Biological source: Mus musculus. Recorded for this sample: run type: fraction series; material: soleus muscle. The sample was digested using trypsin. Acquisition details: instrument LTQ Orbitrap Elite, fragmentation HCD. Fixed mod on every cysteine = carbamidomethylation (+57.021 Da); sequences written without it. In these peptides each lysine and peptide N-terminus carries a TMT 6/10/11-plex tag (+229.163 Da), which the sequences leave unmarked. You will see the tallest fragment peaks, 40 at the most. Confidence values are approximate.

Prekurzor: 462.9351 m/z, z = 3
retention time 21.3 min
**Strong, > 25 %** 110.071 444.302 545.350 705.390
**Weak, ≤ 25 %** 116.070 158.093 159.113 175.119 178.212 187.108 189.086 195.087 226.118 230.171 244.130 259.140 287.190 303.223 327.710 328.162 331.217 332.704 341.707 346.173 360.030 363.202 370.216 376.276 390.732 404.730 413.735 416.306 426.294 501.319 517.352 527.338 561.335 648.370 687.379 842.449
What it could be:
  TLTHGSVVSTR (near certain, 99%)
Modified residues: only the fixed ones | Chemical formula: C56[13C]4H104N17[15N]O19 | Calculated monoisotopic mass: 1385.7830 Da | Intensity explained: 87% | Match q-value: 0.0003 | Protein: Fatty acid-binding protein, heart (Fabp3, P11404) | Location: 117-127 | Organism: Mus musculus | Peptide ends: one end was not made by the enzyme
Fragment annotation: imm(H) (110.071), y1-NH3 (158.093), int. SV-CO (159.113), y1 (175.119), int. SV (187.108), int. ST (189.086), int. HG (195.087), int. GSV-H2O (226.118), cleaved tag (230.171), int. GSV (244.130), y2-NH3 (259.140), a1 (303.223), b1 (331.217), b4-H2O(2+) (332.704), b4(2+) (341.707), y3-NH3 (346.173), y3 (363.202), b5(2+) (370.216), b6-H2O(2+) (404.730), b6(2+) (413.735), a2 (416.306), b2-H2O (426.294), b2 (444.302), a3 (517.352), b3-H2O (527.338), b3 (545.350), y5 (561.335), y6 (648.370), y7-H2O (687.379), y7 (705.390), y8 (842.449)